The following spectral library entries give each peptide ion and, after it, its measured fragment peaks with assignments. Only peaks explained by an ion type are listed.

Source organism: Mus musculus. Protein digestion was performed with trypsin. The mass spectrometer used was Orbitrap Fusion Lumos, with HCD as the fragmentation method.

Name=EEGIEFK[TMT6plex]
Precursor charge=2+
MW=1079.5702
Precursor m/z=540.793
m/z (Th),height,label
120.081,0.078,imm(F)
143.118,0.311,internal GI-CO
171.113,0.039,internal GI
187.071,0.030,internal EG
215.139,0.014,internal IE-CO
230.170,0.196,cleaved tag
231.098,0.185,a2
241.082,0.389,b2-H2O
243.134,0.024,internal IE
259.093,0.082,b2
282.145,0.018,internal EGI-H2O
298.104,0.136,b3-H2O
300.156,0.022,internal EGI
316.114,0.115,b3
359.250,0.011,y1-NH3
376.276,0.583,y1
411.188,0.021,b4-H2O
523.345,0.815,y2
634.377,0.262,y3-H2O
652.387,1.000,y3
765.471,0.079,y4
822.492,0.258,y5
Confidence: very strong

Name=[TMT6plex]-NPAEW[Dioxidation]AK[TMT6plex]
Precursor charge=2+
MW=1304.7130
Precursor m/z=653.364
m/z (Th),height,label
141.102,0.035,internal PA-CO
169.097,0.030,internal PA
230.170,0.853,cleaved tag
298.140,0.037,internal PAE
316.219,0.262,a1
344.214,0.649,b1
376.276,0.348,y1
441.266,0.061,b2
447.313,0.145,y2
481.761,0.054,y6++
484.308,0.040,a3
512.304,0.087,b3
516.209,0.040,internal PAEW[Dioxidation]
587.247,0.035,internal PAEW[Dioxidation]A
613.352,0.037,a4
641.346,0.153,b4
644.852,0.143,prec-NH3++
648.356,0.261,y3-NH3
665.382,0.170,y3
776.414,0.058,y4-H2O
794.424,0.212,y4
831.422,0.050,a5
859.415,0.147,b5
865.462,0.148,y5
902.456,0.025,a6
930.449,0.060,b6
944.506,0.043,y6-H2O
962.514,1.000,y6
Confidence: strong

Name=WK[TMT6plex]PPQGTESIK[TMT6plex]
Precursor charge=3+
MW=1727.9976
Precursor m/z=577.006
m/z (Th),height,label
159.077,0.029,internal GT
159.092,0.095,imm(W)
195.113,0.069,internal PP
198.124,0.051,internal PQ-CO
226.119,0.164,internal PQ
230.170,0.870,cleaved tag
283.140,0.053,internal PQG
321.202,0.041,b3++
323.172,0.156,internal PPQ
359.249,0.044,y1-NH3
376.276,0.667,y1
380.193,0.065,internal PPQG
455.318,0.053,internal K[TMT6plex]P
487.279,0.079,y7-H2O++
489.360,0.265,y2
512.792,0.031,b7++
516.350,0.098,a2
527.318,0.174,b2-NH3
535.806,0.073,y8-H2O++
536.300,0.074,y8-NH3++
544.345,1.000,b2
544.812,0.209,y8++
584.333,0.098,y9-H2O++
593.338,0.630,y9++
610.283,0.047,internal PPQGTE
687.424,0.088,y4-H2O
705.435,0.316,y4
771.967,0.049,y10++
806.482,0.211,y5
845.493,0.130,y6-H2O
863.503,0.749,y6
973.550,0.056,y7-H2O
974.535,0.162,y7-NH3
991.562,0.154,y7
1070.604,0.048,y8-H2O
1088.614,0.331,y8
Confidence: very strong

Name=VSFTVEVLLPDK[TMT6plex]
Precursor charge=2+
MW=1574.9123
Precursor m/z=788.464
m/z (Th),height,label
120.081,0.144,imm(F)
173.128,0.036,internal TV-CO
183.113,0.023,internal TV-H2O
187.108,0.034,b2
201.124,0.049,internal TV
207.113,0.024,internal SF-CO
213.087,0.031,internal PD
213.160,0.021,internal VL
229.118,0.085,internal VE
230.170,0.175,cleaved tag
231.113,0.049,internal FT-H2O
235.108,0.025,internal SF
249.124,0.020,internal FT
312.156,0.029,internal TVE-H2O
316.166,0.033,b3-H2O
318.145,0.134,internal SFT-H2O
328.187,0.046,internal VEV
330.166,0.048,internal TVE
336.156,0.050,internal SFT
342.203,0.032,internal EVL
376.276,0.503,y1
417.214,0.155,b4-H2O
429.234,0.027,internal TVEV
435.224,0.048,b4
491.303,0.057,y2
516.281,0.024,b5-H2O
588.356,1.000,y3
645.325,0.064,b6-H2O
663.335,0.048,b6
701.440,0.277,y4
814.524,0.161,y5
913.592,0.075,y6
1042.634,0.070,y7
Confidence: very strong

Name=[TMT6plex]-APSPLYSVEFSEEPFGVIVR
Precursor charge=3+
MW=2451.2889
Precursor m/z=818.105
m/z (Th),height,label
120.081,0.177,imm(F)
136.076,0.397,imm(Y)
159.113,0.079,internal SV-CO
175.119,0.170,y1
187.108,0.058,internal SV
217.082,0.048,internal SE
217.134,0.065,internal PF-CO
229.118,0.043,internal VE
230.170,0.085,cleaved tag
245.128,0.042,internal PF
259.093,0.065,internal EE
273.212,0.054,a1
274.187,0.060,y2
301.207,0.200,b1
302.150,0.099,internal PFG
316.151,0.043,internal SVE
346.125,0.038,internal SEE
387.272,0.130,y3
401.219,0.121,internal PFGV
457.298,0.040,a3
467.282,0.219,b3-H2O
485.292,0.447,b3
514.301,0.067,internal PFGVI
543.362,0.107,y5
667.434,0.211,a5
690.430,0.076,y6
695.429,1.000,b5
770.457,0.061,y7-NH3
787.482,0.925,y7
830.498,0.109,a6
858.492,0.260,b6
898.515,0.057,y8-H2O
916.525,0.254,y8
927.514,0.480,b7-H2O
945.524,0.279,b7
1016.597,0.044,a8
1026.582,0.038,b8-H2O
1044.592,0.093,b8
1045.572,0.196,y9
1132.599,0.323,y10
1173.634,0.150,b9
1279.667,0.270,y11
1280.671,0.305,y11 isotope
1390.702,0.057,y12-H2O
1391.701,0.067,y12-H2O isotope
1408.711,0.158,y12
1409.713,0.209,y12 isotope
Confidence: very strong